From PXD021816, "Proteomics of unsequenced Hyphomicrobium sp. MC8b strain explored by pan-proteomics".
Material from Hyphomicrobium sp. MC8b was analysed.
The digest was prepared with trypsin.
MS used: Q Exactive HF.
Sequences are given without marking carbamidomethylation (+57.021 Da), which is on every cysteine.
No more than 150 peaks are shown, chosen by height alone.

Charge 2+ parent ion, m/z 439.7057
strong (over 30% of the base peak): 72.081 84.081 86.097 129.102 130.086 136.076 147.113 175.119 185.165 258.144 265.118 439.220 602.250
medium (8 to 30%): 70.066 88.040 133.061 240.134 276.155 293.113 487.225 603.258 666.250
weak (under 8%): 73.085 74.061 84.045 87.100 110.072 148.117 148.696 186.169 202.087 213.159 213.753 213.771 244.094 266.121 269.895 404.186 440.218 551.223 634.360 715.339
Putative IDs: {"VLDM[Oxidation]NDR": "95%"}
PTMs: oxidation on M4
Formula: C34H59N11O14S
Monoisotopic mass: 877.3964 Da
Share of listed intensity explained: 44%
Cleavages seen: 4 of 6
Protein match: Formate--tetrahydrofolate ligase (fhs, A0A1I7MWQ8)
Location: 170-176
Observed mass: 877.397 Da
Order not shown by the fragments: V1-L2, N5-D6
Labelled peaks: 72.081 is imm(V), 73.085 is imm(V) isotope, 86.097 is imm(L/I), 87.100 is imm(L/I) isotope, 88.040 is imm(D), 175.119 is y1, 185.165 is a2, 186.169 is a2 isotope, 213.159 is b2, 404.186 is y3, 487.225 is y4-64, 551.223 is y4, 602.250 is y5-64, 603.258 is y5-64 isotope, 666.250 is y5, 715.339 is y6-64